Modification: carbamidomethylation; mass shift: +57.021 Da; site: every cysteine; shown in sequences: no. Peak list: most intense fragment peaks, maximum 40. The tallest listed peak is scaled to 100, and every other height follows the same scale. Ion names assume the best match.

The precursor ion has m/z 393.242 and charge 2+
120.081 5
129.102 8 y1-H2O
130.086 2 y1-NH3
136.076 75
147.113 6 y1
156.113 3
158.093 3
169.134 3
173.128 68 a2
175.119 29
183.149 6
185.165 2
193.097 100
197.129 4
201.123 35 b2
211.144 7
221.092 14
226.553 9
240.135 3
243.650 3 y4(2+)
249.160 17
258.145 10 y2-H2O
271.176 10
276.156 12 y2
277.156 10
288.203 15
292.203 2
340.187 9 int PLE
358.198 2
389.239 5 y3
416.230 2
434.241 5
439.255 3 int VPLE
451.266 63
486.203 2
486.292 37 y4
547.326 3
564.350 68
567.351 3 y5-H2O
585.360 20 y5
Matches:
#1 SLVPLEK (prob. 99%)
Theoretical neutral mass: 784.4695 Da; Share of listed intensity explained: 32%; Bonds covered: 5 of 6; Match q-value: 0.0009; Order taken from the database: S1-L2

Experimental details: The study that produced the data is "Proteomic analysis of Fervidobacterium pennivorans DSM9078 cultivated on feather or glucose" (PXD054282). Sample source (organism): Fervidobacterium pennivorans DSM 9078. The sample: strain: DSM 9078; genome: CP003260. The protein sample was treated with trypsin for digestion. Spectrometer: Orbitrap Exploris 480.